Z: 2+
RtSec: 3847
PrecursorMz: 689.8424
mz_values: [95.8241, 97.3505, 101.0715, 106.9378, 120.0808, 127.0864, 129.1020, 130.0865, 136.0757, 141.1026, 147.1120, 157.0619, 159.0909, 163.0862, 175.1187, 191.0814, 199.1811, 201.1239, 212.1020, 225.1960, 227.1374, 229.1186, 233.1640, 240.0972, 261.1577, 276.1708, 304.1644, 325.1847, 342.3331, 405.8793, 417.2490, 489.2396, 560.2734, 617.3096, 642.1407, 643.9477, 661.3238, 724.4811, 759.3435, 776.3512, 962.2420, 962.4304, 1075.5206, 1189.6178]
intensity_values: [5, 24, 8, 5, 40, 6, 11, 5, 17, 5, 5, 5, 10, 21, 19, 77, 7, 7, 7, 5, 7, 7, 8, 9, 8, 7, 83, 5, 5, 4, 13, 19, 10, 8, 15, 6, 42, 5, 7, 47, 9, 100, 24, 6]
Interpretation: (carb)-FLIWDTAGQER, 90%
Elemental formula: C62H91N17O19
Calculated mass: 1377.6677 Da
Backbone bonds with an ion: 9 of 10
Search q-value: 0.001
Residues whose order the peaks leave open: G8-Q9
Matched peaks: immonium Q (101.0715); immonium F (120.0808); immonium W (159.0909); a1 (163.0862); y1 (175.1187); b1 (191.0814); a2 (276.1708); b2 (304.1644); b3 (417.2490); y4 (489.2396); y5 (560.2734); y6 (661.3238); y7 (776.3512); y8 (962.4304); b9 (1075.5206)

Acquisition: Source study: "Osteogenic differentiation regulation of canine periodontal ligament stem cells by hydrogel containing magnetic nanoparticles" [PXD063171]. Taxon: Canis lupus lupus. Experimental condition: material: periodontal ligament stem cells. The peptides result from digestion with trypsin. The peptides were measured on Q Exactive.